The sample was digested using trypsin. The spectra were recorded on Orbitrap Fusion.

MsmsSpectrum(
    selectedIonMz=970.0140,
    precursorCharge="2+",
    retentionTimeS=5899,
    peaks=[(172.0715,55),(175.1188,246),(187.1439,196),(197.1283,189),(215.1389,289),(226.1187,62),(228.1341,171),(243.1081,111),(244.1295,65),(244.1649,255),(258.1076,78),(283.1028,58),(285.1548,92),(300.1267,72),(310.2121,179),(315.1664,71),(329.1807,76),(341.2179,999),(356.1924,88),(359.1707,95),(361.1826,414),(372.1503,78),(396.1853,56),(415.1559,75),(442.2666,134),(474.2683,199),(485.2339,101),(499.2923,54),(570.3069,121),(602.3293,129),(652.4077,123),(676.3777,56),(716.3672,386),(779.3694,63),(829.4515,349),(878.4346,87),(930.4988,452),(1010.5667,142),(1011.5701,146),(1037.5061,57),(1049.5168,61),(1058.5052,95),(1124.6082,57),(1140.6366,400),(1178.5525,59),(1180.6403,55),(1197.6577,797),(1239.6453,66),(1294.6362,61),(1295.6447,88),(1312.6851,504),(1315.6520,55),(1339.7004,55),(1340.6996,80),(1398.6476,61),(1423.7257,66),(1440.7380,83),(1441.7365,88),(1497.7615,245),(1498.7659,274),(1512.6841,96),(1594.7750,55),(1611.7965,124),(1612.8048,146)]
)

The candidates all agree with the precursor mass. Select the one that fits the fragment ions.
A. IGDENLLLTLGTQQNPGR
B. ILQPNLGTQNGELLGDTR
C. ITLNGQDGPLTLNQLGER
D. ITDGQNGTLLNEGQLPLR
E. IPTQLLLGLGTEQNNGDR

Option C, ITLNGQDGPLTLNQLGER. Counting the matched b and y ions gives 1 for A, 1 for B, 16 for C, 2 for D and 1 for E.

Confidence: 0.99
Identified fragments:
* 172.0715 = int NG
* 175.1188 = y1
* 187.1439 = a2
* 197.1283 = b2-H2O
* 215.1389 = b2
* 228.1341 = int LN
* 243.1081 = int NQ
* 285.1548 = int LNG
* 310.2121 = b3-H2O
* 329.1807 = int TLN
* 356.1924 = int LNQ
* 361.1826 = y3
* 415.1559 = int NGQD
* 442.2666 = b4
* 474.2683 = y4
* 499.2923 = b5
* 602.3293 = y5
* 716.3672 = y6
* 829.4515 = y7
* 878.4346 = b9-H2O
* 930.4988 = y8
* 1140.6366 = y10
* 1180.6403 = y11-NH3
* 1197.6577 = y11
* 1312.6851 = y12
* 1423.7257 = y13-NH3
* 1440.7380 = y13
* 1441.7365 = y13 13C
* 1497.7615 = y14
* 1498.7659 = y14 13C
* 1594.7750 = y15-NH3
* 1611.7965 = y15
* 1612.8048 = y15 13C